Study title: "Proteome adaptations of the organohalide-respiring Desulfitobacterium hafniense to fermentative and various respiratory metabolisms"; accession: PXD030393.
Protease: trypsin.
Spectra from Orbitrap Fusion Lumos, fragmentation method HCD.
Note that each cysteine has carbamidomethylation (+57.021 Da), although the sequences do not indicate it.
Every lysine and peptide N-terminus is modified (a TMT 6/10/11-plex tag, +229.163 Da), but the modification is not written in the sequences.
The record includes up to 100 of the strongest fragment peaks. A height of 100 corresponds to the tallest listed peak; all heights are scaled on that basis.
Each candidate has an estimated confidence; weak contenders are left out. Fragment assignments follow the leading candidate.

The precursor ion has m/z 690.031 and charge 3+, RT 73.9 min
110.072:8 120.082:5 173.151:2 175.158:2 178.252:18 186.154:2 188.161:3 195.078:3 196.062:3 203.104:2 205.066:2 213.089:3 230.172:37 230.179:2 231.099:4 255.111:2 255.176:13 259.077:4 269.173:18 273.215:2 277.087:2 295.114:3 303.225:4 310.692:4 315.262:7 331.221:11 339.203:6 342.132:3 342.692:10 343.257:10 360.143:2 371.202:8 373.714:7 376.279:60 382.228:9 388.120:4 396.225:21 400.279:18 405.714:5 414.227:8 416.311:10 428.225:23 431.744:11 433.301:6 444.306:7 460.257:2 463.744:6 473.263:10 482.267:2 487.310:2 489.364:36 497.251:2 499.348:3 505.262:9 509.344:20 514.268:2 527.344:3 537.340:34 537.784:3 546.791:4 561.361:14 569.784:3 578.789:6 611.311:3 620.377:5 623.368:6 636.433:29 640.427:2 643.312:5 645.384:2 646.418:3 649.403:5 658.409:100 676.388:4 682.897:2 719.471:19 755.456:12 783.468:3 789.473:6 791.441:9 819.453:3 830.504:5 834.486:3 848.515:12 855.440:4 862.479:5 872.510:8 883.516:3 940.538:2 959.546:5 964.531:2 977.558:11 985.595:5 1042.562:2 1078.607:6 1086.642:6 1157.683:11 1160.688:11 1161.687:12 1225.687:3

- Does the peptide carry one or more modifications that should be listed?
  Yes, report oxidation on M4 and oxidation on M11.

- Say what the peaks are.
  110.072 (H immonium) | 120.082 (F immonium) | 230.172 (whole tag) | 269.173 (b(3)++) | 315.262 (a(1)+) | 342.132 (internal-TEE-H2O) | 342.692 (b(4)++) | 343.257 (b(1)+) | 360.143 (internal-TEE) | 371.202 (b(5)++) | 376.279 (y(1)+) | 400.279 (b(2)+) | 428.225 (b(6)++) | 463.744 (b(7)++) | 489.364 (y(2)+) | 505.262 (b(8)-H2O++) | 509.344 (a(3)+) | 514.268 (b(8)++) | 537.340 (b(3)+) | 569.784 (b(9)-H2O++) | 578.789 (b(9)++) | 620.377 (b(4)-CH4SO+) | 636.433 (y(3)+) | 643.312 (b(10)++) | 719.471 (y(4)-CH4SO+) | 783.468 (y(4)+) | 791.441 (b(6)-CH4SO+) | 848.515 (y(5)-CH4SO+) | 855.440 (b(6)+) | 862.479 (b(7)-CH4SO+) | 977.558 (y(6)-CH4SO+) | 1078.607 (y(7)-CH4SO+)

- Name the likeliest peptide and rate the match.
  IGHM[+15.9949]GNATEEM[+15.9949]FIK
P(correct): 99%

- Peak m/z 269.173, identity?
  The peak at m/z 269.173 is b(3)++: the first 3 residues (IGH), charge 2+.